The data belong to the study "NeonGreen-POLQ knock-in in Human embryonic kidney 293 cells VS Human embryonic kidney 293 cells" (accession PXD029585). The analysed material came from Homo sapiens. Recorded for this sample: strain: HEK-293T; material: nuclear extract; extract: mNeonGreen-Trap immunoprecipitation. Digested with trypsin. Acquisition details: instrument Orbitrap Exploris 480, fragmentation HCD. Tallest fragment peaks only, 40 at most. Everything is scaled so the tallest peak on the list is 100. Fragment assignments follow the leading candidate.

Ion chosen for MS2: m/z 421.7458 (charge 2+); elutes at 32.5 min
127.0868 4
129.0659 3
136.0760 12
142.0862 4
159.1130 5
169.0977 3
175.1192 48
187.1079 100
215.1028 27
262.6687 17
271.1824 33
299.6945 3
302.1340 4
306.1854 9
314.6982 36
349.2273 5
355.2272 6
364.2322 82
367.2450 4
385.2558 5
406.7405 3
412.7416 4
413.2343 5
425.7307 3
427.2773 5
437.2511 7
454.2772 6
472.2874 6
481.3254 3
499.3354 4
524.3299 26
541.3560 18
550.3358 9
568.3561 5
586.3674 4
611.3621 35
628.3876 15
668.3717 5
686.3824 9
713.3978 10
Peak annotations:
175.1192 y(1) +R
541.3560 y(4) +PLR
271.1824 y(4)++
628.3876 y(5) +S
314.6982 y(5)++
364.2322 y(6)++ +V
215.1028 b(2) +DV
302.1340 b(3) +S
668.3717 b(6) +PLR
427.2773 y(3)-NH3
524.3299 y(4)-NH3
262.6687 y(4)-NH3++
611.3621 y(5)-NH3
306.1854 y(5)-NH3++
355.2272 y(6)-H2O++
187.1079 a(2)
412.7416 precursor-H2O++
413.2343 precursor-NH3++
367.2450 internal PLR
454.2772 internal SPLR
Likeliest peptide: DVSPLRR (0.90)
Elemental formula: C35H63N13O11
Calculated mass: 841.4770 Da
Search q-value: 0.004
Source protein: Small ribosomal subunit protein uS7 (RPS5, P46782)
Protein positions: 140-146
Neutral mass: 841.477 Da
Termini: one end was not made by the enzyme
Stretches of unproven order: P4-R6